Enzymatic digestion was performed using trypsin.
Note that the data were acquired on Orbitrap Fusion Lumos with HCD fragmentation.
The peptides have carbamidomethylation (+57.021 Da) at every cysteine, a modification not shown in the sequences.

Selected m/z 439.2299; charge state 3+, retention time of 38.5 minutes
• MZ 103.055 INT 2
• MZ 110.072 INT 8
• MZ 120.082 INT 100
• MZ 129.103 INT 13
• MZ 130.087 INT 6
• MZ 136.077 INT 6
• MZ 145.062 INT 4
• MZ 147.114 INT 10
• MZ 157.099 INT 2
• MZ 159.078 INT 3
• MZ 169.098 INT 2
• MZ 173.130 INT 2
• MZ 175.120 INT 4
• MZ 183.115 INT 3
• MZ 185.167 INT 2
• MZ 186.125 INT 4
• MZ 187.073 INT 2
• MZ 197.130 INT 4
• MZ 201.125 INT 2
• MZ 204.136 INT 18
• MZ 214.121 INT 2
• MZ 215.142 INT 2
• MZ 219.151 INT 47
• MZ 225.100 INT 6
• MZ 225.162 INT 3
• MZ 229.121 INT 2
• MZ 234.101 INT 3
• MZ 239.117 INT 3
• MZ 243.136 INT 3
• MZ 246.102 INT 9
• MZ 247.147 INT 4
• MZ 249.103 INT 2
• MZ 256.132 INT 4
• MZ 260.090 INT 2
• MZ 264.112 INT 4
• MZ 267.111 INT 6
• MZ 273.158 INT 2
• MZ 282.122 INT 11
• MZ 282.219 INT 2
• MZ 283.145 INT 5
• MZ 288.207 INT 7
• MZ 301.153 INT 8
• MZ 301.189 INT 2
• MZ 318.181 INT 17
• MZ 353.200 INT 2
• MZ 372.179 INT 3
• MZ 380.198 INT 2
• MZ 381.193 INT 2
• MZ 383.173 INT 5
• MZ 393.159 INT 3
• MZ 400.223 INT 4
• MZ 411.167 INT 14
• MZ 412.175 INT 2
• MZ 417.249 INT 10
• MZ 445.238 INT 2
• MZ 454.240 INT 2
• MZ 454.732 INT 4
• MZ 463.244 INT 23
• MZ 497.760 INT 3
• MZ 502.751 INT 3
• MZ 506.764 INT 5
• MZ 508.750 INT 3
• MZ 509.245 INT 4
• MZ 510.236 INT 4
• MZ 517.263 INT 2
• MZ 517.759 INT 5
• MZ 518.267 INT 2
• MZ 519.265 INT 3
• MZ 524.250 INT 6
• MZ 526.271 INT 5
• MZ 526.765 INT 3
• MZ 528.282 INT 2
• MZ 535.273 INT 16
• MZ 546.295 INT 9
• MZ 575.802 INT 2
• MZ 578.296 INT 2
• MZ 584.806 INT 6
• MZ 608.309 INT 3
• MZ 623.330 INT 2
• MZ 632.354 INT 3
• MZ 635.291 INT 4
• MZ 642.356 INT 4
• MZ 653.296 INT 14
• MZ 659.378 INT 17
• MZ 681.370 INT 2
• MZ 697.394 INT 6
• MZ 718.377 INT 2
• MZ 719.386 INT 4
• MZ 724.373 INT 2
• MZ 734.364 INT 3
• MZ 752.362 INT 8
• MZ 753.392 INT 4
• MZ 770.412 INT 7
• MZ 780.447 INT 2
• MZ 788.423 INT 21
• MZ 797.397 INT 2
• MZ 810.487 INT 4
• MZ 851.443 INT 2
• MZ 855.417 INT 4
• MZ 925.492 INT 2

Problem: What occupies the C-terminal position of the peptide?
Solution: K, lysine.

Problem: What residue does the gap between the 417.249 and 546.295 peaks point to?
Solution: The distance between the peaks is 129.046, which fits the residue mass of glutamate (E), 129.043.

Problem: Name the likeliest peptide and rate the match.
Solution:
1. FVGSHELEVNGK | 99%

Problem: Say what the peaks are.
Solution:
* 147.114 = y_1 +K
* 204.136 = y_2 +G
* 318.181 = y_3 +N
* 417.249 = y_4 +V
* 546.295 = y_5 +E
* 659.378 = y_6 +L
* 788.423 = y_7 +E
* 925.492 = y_8 +H
* 463.244 = y_8^2
* 506.764 = y_9^2 +S
* 535.273 = y_10^2 +G
* 584.806 = y_11^2 +V
* 247.147 = b_2 +FV
* 129.103 = y_1-H2O
* 130.087 = y_1-NH3
* 186.125 = y_2-H2O
* 301.153 = y_3-NH3
* 400.223 = y_4-NH3
* 528.282 = y_5-H2O
* 642.356 = y_6-NH3
* 770.412 = y_7-H2O
* 454.240 = y_8-H2O^2
* 454.732 = y_8-NH3^2
* 497.760 = y_9-H2O^2
* 526.271 = y_10-H2O^2
* 526.765 = y_10-NH3^2
* 575.802 = y_11-H2O^2
* 219.151 = a_2
* 145.062 = internal GS
* 157.099 = internal VG
* 201.125 = internal EV-CO
* 214.121 = internal VN
* 215.142 = internal EL-CO
* 225.100 = internal SH
* 229.121 = internal EV
* 239.117 = internal HE-CO
* 243.136 = internal EL
* 249.103 = internal HE-H2O
* 264.112 = internal GSH-H2O
* 267.111 = internal HE
* 282.122 = internal GSH
* 372.179 = internal ELE
* 380.198 = internal HEL
* 381.193 = internal VGSH
* 411.167 = internal GSHE
* 110.072 = imm. H
* 120.082 = imm. F

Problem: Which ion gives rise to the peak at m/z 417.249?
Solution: The ion y_4 gives the peak at m/z 417.249; it corresponds to the last 4 residues (VNGK), charge 1+.

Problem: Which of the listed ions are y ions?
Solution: y1, y2, y3, y4, y5, y6, y7, y8, y9, y10 and y11.

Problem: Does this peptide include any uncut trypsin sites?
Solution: No.

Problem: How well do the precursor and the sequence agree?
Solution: The expected m/z is 439.2262, making the error +8.4 ppm.